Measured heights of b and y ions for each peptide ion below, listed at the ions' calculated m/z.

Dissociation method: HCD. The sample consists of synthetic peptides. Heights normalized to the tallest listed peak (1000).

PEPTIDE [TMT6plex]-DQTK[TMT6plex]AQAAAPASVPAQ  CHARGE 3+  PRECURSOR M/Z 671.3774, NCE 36
1343.768: 60 = b9
1272.731: 40 = b8
1201.694: 20 = b7
1130.657: 10 = b6
1002.598: 10 = b5
931.561: 20 = b4
849.483: 20 = b13^2
799.949: 200 = b12^2
756.433: 200 = b11^2
720.914: 50 = b10^2
672.388: 1000 = b9^2
636.869: 560 = b8^2
601.351: 270 = b7^2
565.832: 150 = b6^2
501.803: 20 = b5^2
466.284: 30 = b4^2
414.235: 20 = y4
345.197: 40 = b1
315.166: 560 = y3
218.114: 210 = y2
147.076: 360 = y1

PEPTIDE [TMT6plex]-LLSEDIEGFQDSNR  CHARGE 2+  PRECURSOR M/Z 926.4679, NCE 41
1677.817: 20 = b13
1509.682: 50 = y13
1476.742: 10 = b11
1396.598: 80 = y12
1309.566: 20 = y11
1233.656: 20 = b9
1180.523: 70 = y10
1086.588: 130 = b8
1065.496: 320 = y9
1029.567: 120 = b7
952.412: 70 = y8
900.524: 130 = b6
823.369: 350 = y7
787.440: 890 = b5
766.348: 40 = y6
672.413: 120 = b4
619.279: 50 = y5
543.370: 160 = b3
491.221: 90 = y4
456.338: 330 = b2
376.194: 1000 = y3
343.254: 820 = b1
289.162: 80 = y2
175.119: 500 = y1

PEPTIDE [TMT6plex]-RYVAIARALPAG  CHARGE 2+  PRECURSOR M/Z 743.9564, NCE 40
1101.641: 350 = y11
938.578: 150 = y10
903.561: 90 = b6
839.510: 160 = y9
832.524: 60 = b5
719.440: 70 = b4
622.395: 80 = b9^2
565.853: 70 = b8^2
549.335: 60 = b2
530.335: 390 = b7^2
452.284: 90 = b6^2
386.271: 260 = b1
357.213: 60 = y4
244.129: 1000 = y3
147.076: 30 = y2

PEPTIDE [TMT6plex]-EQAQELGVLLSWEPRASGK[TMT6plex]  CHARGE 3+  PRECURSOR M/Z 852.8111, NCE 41
1628.932: 40 = y13
1472.842: 80 = y11
1397.784: 30 = b11
1359.758: 90 = y10
1310.752: 60 = b10
1246.674: 140 = y9
1197.668: 100 = b9
1159.642: 50 = y8
1099.610: 30 = y18^2
1084.584: 260 = b8
1035.581: 50 = y17^2
1000.062: 30 = y16^2
985.515: 460 = b7
973.563: 50 = y7
936.033: 50 = y15^2
928.494: 230 = b6
871.512: 100 = y14^2
844.520: 400 = y6
815.410: 610 = b5
814.970: 120 = y13^2
736.925: 70 = y11^2
686.367: 450 = b4
680.383: 90 = y10^2
623.841: 100 = y9^2
591.366: 300 = y4
580.325: 50 = y8^2
558.308: 340 = b3
520.329: 230 = y3
487.271: 690 = b2
433.297: 160 = y2
422.764: 1000 = y6^2
376.276: 130 = y1
359.213: 620 = b1

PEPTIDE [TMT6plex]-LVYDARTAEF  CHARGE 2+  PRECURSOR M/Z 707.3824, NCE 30
1071.510: 90 = y9
972.442: 60 = y8
809.379: 20 = y7
791.450: 30 = b5
720.413: 890 = b4
694.352: 1000 = y6
624.843: 240 = b9^2
623.315: 10 = y5
605.386: 60 = b3
560.322: 40 = b8^2
524.803: 30 = b7^2
474.279: 120 = b6^2
442.323: 240 = b2
343.254: 410 = b1
295.129: 30 = y2
166.086: 40 = y1

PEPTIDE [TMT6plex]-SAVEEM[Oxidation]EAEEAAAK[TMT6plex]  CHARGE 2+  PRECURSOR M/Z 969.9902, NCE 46
1047.552: 20 = y8
918.509: 40 = y7
892.428: 10 = b6
847.472: 30 = y6
745.393: 340 = b5
718.430: 100 = y5
616.350: 550 = b4
589.387: 170 = y4
518.350: 190 = y3
487.308: 560 = b3
447.313: 290 = y2
388.239: 1000 = b2
376.276: 400 = y1
317.202: 740 = b1

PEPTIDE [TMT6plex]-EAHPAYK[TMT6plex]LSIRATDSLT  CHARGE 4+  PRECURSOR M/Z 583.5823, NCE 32
1076.595: 10 = y10
1050.086: 20 = b15^2
963.511: 30 = y9
883.006: 130 = y14^2
876.479: 20 = y8
834.480: 50 = y13^2
798.962: 120 = y12^2
738.088: 430 = b16^3
728.422: 60 = b9^2
717.430: 30 = y11^2
700.393: 1000 = b15^3
671.383: 360 = b14^3
589.007: 30 = y14^3
575.679: 20 = b11^3
567.309: 530 = b3
485.950: 10 = b9^3
456.940: 20 = b8^3
449.735: 20 = b6^2
430.250: 200 = b2
419.245: 40 = b7^3
368.203: 70 = b5^2
359.213: 50 = b1
332.684: 30 = b4^2
284.158: 130 = b3^2
233.150: 40 = y2
120.066: 350 = y1

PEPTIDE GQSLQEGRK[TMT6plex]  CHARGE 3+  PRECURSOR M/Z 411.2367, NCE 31
523.811: 1000 = y7^2
480.295: 210 = y6^2
423.753: 230 = y5^2
376.276: 130 = y1
359.724: 90 = y4^2
295.203: 100 = y3^2
273.119: 20 = b3
186.087: 110 = b2

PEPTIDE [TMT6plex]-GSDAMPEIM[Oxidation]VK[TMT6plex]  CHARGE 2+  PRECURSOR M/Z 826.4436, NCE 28
1278.663: 20 = y9
1276.611: 40 = b10
1177.543: 30 = b9
1163.637: 170 = y8
1092.599: 40 = y7
1030.508: 100 = b8
961.559: 330 = y6
917.424: 160 = b7
788.381: 30 = b6
735.464: 90 = y4
691.328: 830 = b5
622.380: 90 = y3
560.288: 310 = b4
489.251: 1000 = b3
481.283: 20 = y6^2
475.344: 160 = y2
376.276: 420 = y1
374.224: 60 = b2
287.192: 60 = b1

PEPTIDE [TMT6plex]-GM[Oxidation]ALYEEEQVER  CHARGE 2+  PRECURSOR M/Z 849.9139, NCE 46
1265.601: 80 = y10
1194.564: 50 = y9
1081.480: 50 = y8
918.416: 50 = y7
910.454: 30 = b6
789.374: 140 = y6
781.412: 30 = b5
660.331: 190 = y5
618.348: 110 = b4
531.289: 240 = y4
505.264: 110 = b3
434.227: 80 = b2
403.230: 100 = y3
304.162: 130 = y2
287.192: 380 = b1
175.119: 1000 = y1

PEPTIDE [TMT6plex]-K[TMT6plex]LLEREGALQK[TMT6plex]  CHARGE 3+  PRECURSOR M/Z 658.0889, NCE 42
942.639: 160 = b4
874.520: 260 = y6
813.596: 70 = b3
798.995: 170 = b10^2
745.477: 310 = y5
700.512: 100 = b2
693.419: 160 = y10^2
688.456: 80 = y4
678.424: 120 = b8^2
642.906: 100 = b7^2
617.418: 220 = y3
614.395: 180 = b6^2
587.428: 240 = b1
549.874: 60 = b5^2
515.814: 420 = y7^2
504.334: 300 = y2
471.823: 200 = b4^2
407.302: 110 = b3^2
376.276: 1000 = y1
350.760: 150 = b2^2
294.218: 70 = b1^2

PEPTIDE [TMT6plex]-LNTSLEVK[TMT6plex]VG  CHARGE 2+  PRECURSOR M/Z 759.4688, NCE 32
1175.683: 60 = y9
1061.640: 20 = y8
986.572: 40 = b7
960.593: 30 = y7
887.504: 60 = b6
873.561: 20 = y6
760.477: 1000 = y5
758.461: 30 = b5
721.953: 70 = b9^2
672.419: 110 = b8^2
645.377: 20 = b4
631.434: 40 = y4
558.345: 20 = b3
532.366: 40 = y3
457.297: 20 = b2
343.254: 40 = b1

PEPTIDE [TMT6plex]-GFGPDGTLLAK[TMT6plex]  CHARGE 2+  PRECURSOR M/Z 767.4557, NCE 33
1247.720: 50 = y10
1158.636: 160 = b10
1100.651: 240 = y9
1087.599: 210 = b9
1043.630: 170 = y8
974.514: 180 = b8
861.430: 110 = b7
831.550: 900 = y6
774.529: 90 = y5
760.383: 90 = b6
703.361: 1000 = b5
673.481: 130 = y4
560.397: 250 = y3
522.319: 30 = y8^2
491.282: 260 = b3
447.313: 400 = y2
434.260: 350 = b2
376.276: 640 = y1
287.192: 240 = b1

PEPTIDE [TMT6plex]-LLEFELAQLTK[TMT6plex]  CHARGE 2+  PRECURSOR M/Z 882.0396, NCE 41
1420.825: 50 = y10
1387.803: 10 = b10
1307.741: 50 = y9
1286.756: 40 = b9
1178.698: 90 = y8
1173.672: 170 = b8
1045.613: 300 = b7
1031.630: 80 = y7
974.576: 400 = b6
902.587: 160 = y6
861.492: 910 = b5
789.503: 260 = y5
732.449: 360 = b4
718.466: 220 = y4
590.407: 320 = y3
585.381: 850 = b3
477.323: 480 = y2
456.338: 520 = b2
376.276: 520 = y1
343.254: 1000 = b1